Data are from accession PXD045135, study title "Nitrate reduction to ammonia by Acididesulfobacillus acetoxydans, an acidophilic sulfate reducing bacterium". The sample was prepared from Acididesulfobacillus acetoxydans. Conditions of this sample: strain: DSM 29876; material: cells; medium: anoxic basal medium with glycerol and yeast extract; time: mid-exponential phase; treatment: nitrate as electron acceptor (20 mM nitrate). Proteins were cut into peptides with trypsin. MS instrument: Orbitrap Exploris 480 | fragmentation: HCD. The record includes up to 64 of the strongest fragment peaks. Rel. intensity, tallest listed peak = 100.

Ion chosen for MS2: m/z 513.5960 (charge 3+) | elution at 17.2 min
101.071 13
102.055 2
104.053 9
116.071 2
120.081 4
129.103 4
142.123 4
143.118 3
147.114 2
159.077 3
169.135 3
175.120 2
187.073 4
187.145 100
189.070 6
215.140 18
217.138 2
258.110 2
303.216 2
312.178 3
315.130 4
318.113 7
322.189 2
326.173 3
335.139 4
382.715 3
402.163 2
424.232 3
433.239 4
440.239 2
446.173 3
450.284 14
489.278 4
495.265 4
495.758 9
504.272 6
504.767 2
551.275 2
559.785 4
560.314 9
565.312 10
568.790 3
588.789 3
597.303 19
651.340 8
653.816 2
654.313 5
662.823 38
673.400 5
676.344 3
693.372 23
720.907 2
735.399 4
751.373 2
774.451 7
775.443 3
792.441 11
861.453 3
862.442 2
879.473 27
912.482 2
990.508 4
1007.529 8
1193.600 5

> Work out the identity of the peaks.
101.07 [Imm-Q]; 102.06 [Imm-E]; 104.05 [Imm-M]; 120.08 [Imm-F]; 129.10 [y1-H2O]; 147.11 [y1]; 159.08 [internal-GE-CO]; 187.07 [internal-GE]; 187.15 [a2]; 189.07 [internal-MG]; 215.14 [b2]; 258.11 [internal-EQ]; 303.22 [y2]; 315.13 [internal-GEQ]; 318.11 [internal-MGE]; 402.16 [internal-GEQS]; 440.24 [y7(2+)]; 446.17 [internal-MGEQ]; 450.28 [y3]; 495.27 [y8-H2O(2+)]; 495.76 [y8-NH3(2+)]; 504.27 [y8(2+)]; 559.79 [y9-H2O(2+)]; 565.31 [y4]; 568.79 [y9(2+)]; 588.79 [y10-NH3(2+)]; 597.30 [y10(2+)]; 653.82 [y11-H2O(2+)]; 654.31 [y11-NH3(2+)]; 662.82 [y11(2+)]; 676.34 [y5-NH3]; 693.37 [y5]; 792.44 [y6]; 862.44 [y7-NH3]; 879.47 [y7]; 990.51 [y8-NH3]; 1007.53 [y8]; 1193.60 [y10]

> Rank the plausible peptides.
TIMGEQSVQDFRK
Confidence: near certain
Next best: nothing close

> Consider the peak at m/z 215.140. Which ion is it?
m/z 215.140: b2, the first 2 residues (TI), charge 1+.

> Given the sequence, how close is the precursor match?
Using the theoretical m/z of 513.5926, one obtains an error of +6.7 ppm.